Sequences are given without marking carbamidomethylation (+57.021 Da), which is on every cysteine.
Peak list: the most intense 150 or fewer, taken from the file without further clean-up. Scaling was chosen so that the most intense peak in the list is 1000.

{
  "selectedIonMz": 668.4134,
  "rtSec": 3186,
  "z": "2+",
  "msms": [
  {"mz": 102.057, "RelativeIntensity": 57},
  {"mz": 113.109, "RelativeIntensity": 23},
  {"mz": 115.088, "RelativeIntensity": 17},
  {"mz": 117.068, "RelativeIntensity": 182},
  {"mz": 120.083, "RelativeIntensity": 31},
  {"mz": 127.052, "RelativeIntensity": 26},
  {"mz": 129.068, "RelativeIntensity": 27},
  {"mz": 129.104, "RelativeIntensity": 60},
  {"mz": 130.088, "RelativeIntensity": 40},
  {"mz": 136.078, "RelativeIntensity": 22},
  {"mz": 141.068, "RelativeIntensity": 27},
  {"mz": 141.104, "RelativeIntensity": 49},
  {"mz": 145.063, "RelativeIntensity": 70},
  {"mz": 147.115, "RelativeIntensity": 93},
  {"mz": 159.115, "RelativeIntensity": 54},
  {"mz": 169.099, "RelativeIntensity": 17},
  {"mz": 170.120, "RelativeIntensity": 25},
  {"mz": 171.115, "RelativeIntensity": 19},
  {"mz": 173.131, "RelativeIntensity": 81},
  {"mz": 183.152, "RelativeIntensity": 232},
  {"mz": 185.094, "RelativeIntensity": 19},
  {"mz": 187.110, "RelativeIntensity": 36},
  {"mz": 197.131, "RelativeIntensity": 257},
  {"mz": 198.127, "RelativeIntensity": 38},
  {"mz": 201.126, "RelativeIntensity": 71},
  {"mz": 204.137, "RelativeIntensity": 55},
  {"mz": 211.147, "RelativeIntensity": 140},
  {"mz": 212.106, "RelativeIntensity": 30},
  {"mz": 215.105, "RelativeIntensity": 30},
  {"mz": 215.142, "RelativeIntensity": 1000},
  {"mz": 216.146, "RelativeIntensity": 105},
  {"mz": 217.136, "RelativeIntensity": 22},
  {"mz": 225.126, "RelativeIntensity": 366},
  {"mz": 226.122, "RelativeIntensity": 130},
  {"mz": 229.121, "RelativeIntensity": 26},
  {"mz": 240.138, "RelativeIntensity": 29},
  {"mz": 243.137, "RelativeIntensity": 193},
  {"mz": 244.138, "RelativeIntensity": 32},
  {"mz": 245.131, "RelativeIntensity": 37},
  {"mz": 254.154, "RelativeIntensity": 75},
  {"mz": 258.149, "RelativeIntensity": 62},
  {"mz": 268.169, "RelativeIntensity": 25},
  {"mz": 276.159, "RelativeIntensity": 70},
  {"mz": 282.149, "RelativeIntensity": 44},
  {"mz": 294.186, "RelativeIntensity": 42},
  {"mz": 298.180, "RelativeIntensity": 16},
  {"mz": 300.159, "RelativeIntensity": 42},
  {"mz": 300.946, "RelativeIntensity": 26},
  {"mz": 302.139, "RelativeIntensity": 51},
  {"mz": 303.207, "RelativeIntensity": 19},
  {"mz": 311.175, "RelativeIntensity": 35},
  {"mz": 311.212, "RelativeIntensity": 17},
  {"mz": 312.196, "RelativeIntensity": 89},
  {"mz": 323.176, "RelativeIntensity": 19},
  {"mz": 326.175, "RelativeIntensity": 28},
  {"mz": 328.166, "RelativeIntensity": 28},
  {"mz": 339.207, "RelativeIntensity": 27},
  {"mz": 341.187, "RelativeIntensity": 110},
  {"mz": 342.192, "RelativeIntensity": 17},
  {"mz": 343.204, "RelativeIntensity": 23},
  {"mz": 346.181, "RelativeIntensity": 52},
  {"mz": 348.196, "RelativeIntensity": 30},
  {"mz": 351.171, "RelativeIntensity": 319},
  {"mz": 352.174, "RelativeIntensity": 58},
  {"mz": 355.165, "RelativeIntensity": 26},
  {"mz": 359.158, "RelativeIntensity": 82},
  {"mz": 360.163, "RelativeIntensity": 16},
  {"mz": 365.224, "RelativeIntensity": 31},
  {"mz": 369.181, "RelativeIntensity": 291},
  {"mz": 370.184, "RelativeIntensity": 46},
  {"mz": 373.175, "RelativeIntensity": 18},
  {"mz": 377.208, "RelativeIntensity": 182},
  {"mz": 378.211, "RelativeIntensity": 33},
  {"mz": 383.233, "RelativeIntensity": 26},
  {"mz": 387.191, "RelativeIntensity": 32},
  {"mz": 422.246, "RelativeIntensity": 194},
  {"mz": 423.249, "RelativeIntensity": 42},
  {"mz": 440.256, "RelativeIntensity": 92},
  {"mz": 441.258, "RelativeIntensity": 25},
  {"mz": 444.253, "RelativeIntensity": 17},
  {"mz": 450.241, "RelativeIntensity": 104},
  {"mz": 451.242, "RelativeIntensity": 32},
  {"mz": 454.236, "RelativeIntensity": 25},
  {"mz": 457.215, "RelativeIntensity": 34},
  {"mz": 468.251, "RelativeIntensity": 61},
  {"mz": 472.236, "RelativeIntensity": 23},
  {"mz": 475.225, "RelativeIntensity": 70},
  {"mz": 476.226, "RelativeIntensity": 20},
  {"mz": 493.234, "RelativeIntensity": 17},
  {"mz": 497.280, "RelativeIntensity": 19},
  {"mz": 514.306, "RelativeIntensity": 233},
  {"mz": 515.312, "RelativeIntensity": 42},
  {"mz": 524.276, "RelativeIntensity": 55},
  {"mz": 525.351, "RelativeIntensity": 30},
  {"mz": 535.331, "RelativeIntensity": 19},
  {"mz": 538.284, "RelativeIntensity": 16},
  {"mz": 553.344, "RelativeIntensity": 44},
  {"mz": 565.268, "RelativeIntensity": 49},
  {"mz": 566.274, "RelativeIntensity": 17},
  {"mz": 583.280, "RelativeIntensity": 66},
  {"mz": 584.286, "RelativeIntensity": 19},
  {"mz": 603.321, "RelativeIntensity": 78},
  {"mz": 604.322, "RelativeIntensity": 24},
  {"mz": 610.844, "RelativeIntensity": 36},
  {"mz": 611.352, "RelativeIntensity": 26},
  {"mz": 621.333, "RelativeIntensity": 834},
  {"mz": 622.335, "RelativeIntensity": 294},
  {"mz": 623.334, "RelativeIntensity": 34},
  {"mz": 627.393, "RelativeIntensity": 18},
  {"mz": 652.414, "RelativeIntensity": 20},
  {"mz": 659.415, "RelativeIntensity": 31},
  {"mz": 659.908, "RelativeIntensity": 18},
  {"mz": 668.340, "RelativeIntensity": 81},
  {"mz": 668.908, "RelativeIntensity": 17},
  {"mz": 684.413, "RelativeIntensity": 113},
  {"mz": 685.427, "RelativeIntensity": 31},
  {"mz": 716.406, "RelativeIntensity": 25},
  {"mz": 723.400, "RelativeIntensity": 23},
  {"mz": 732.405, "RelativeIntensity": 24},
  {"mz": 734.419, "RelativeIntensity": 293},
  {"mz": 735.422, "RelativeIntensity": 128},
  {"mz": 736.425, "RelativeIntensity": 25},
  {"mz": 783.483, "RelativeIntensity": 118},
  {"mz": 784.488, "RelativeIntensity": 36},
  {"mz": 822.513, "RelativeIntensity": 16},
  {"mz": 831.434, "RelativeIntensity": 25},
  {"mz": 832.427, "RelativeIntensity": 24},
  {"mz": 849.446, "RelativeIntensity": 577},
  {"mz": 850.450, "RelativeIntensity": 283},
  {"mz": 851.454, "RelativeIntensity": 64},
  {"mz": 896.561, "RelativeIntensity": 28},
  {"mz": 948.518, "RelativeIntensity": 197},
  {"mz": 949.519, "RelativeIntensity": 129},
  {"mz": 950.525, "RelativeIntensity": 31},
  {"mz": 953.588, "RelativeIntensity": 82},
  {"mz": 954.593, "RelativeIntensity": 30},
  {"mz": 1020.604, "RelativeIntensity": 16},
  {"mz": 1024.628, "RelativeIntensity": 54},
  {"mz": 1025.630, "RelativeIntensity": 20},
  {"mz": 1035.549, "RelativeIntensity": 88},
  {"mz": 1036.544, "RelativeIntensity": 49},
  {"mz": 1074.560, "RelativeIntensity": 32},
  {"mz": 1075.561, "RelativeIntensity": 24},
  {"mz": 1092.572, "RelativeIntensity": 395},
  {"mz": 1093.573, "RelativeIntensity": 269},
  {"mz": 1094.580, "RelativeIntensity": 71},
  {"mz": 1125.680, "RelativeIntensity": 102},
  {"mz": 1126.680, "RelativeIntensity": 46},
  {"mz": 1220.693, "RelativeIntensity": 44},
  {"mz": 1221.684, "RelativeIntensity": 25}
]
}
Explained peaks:
* 147.115 = y1
* 204.137 = y2
* 303.207 = y3
* 514.306 = y5
* 627.393 = y6
* 684.413 = y7
* 783.483 = y8
* 896.561 = y9
* 953.588 = y10
* 1024.628 = y11
* 1125.680 = y12
* 211.147 = b2
* 312.196 = b3
* 383.233 = b4
* 440.256 = b5
* 553.344 = b6
* 652.414 = b7
* 822.513 = b9
* 129.104 = y1-H2O
* 130.088 = y1-NH3
* 187.110 = y2-NH3
* 497.280 = y5-NH3
* 294.186 = b3-H2O
* 365.224 = b4-H2O
* 422.246 = b5-H2O
* 535.331 = b6-H2O
* 183.152 = a2
* 423.249 = b5-H2O isotope
* 441.258 = b5 isotope
* 515.312 = y5 isotope
* 784.488 = y8 isotope
* 954.593 = y10 isotope
* 1025.630 = y11 isotope
* 1126.680 = y12 isotope
Hits:
1) PLTAGIVGLPNVGK, very high, 99%
Modifications: none | Formula: C61H106N16O17 | Calculated monoisotopic mass: 1334.7922 Da | Error: +15.0 ppm | Protein match: Ribosome-binding ATPase YchF (engD, A0A1D2KFK5) | Position in protein: 2-15 | Organism: Brochothrix thermosphacta
Likely co-fragmented peptide: ELGSVDLPFTEK [z=2] - b2 243.137, y2 276.159, b3 300.159, y3 377.208, b4 387.191, y4 524.276, y5 621.333, y6 734.419, y7 849.446, y8 948.518, y9 1035.549, y10 1092.572

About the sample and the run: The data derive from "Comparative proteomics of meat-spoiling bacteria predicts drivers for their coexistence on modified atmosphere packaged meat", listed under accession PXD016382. Experimental condition: material: bacterial cells; medium: meat simulation medium; time: exponential growth phase. Proteins were subjected to digestion with trypsin. Tandem mass spectra were obtained on Q Exactive HF-X by means of HCD fragmentation.